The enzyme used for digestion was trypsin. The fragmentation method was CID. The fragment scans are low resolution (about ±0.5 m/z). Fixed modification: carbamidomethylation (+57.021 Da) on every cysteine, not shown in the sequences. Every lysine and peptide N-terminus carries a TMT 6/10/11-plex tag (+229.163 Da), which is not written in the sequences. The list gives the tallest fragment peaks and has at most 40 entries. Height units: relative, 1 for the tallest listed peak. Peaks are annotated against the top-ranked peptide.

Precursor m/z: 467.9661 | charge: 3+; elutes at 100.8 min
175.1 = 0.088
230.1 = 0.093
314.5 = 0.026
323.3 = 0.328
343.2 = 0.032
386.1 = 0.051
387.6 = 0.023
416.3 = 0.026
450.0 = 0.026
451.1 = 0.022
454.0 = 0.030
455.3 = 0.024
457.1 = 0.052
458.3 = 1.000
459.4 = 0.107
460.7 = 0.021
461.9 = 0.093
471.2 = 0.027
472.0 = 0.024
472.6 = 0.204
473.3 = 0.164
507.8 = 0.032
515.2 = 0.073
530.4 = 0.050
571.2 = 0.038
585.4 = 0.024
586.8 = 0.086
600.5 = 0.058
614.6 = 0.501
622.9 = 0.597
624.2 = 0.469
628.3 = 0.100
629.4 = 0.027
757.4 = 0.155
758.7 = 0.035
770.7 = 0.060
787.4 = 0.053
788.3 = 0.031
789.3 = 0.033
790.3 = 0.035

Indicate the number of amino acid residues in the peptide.
Residue count: 8.

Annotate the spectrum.
175.1 (y(1) +R), 323.3 (y(3)++ +LK), 387.6 (y(4)++ +E), 416.3 (y(5)++ +G), 472.6 (y(6)++ +L), 530.4 (y(7)++ +D), 343.2 (b(1) +L), 458.3 (b(2) +D), 230.1 (b(2)++), 571.2 (b(3) +L), 628.3 (b(4) +G), 757.4 (b(5) +E), 614.6 (b(7)++ +LK), 461.9 (precursor-H2O+++), 459.4 (b(2) 13C), 629.4 (b(4) 13C)

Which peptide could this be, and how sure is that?
LDLGELKR
Confidence: 0.99
Other possibilities: none in contention

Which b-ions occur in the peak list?
b1, b2, b3, b4, b5 and b7.

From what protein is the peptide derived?
Leucine-rich repeat-containing protein 4B (LRRC4B, Q9NT99, Homo sapiens), residues 187 to 194; the same sequence is also encoded elsewhere (other genes: 3).